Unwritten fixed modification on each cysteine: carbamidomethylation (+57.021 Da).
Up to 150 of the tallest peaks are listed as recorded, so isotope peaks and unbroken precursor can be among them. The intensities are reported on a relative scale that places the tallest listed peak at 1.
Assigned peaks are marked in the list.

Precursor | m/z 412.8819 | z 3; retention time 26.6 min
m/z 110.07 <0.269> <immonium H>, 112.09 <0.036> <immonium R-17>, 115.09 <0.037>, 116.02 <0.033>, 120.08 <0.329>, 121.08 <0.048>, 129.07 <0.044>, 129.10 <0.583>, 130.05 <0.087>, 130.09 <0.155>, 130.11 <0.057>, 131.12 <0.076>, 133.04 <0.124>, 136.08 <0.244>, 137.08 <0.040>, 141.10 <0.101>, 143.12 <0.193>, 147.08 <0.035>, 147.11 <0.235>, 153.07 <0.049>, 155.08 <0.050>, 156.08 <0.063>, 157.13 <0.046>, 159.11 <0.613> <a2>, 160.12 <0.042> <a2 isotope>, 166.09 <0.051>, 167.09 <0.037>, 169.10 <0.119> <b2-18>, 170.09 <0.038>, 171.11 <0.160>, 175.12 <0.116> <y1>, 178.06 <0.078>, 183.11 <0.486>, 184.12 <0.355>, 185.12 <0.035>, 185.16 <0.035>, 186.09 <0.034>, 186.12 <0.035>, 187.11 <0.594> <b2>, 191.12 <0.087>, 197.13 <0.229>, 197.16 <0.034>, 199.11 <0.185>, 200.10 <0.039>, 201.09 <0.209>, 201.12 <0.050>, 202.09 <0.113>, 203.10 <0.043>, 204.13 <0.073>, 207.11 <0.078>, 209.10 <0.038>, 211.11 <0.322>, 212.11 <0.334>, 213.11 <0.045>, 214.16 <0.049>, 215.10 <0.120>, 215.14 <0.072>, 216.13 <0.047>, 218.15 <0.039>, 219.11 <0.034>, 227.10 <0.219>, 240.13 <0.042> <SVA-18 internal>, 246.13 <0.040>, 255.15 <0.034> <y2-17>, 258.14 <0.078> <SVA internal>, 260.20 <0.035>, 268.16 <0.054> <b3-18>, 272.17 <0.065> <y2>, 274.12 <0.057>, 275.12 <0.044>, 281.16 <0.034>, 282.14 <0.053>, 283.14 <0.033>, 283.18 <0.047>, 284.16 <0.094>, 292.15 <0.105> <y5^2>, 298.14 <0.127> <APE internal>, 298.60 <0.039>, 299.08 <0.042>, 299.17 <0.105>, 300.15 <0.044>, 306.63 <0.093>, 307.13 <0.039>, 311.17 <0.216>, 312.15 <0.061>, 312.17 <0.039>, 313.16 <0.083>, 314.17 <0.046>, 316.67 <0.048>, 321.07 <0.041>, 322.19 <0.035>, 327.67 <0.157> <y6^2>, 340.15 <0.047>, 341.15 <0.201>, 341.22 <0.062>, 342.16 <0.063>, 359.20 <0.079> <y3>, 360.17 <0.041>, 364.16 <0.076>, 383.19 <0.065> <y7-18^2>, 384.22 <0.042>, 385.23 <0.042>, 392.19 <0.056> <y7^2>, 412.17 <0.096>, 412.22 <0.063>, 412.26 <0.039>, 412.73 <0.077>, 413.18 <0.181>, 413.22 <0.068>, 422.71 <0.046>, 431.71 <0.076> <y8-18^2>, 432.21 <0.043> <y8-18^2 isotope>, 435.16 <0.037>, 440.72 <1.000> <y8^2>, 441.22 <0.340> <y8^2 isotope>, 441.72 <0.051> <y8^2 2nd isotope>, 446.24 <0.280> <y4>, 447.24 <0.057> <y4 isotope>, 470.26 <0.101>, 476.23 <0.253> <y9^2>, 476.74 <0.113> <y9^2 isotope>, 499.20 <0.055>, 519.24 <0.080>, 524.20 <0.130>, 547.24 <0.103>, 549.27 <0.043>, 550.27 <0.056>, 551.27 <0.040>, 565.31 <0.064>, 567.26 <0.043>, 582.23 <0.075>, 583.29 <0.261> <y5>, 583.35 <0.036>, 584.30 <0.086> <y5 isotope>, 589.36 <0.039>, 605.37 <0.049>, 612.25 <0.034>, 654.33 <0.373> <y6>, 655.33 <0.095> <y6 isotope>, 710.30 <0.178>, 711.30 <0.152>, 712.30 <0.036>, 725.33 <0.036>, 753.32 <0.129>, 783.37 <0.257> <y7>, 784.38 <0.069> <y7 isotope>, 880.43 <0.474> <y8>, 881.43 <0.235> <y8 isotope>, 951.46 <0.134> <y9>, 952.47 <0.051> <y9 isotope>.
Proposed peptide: VSVAPEAHSSPR
Est. probability: 0.99
PTMs: none
Molecular formula: C52H85N17O18
Calculated monoisotopic mass: 1235.6258 Da
Matched intensity: 40%
Cleavages seen: 10 of 11
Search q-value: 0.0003
Peptide ends: one end was not made by the enzyme
Order not fixed by the main ion series: V1-S2

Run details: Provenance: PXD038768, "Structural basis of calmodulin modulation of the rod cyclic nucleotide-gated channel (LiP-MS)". Sample organism: Bos taurus. The sample: material: rod outer segment membranes. Proteins were proteolysed with trypsin. Setup: Orbitrap Exploris 480, HCD.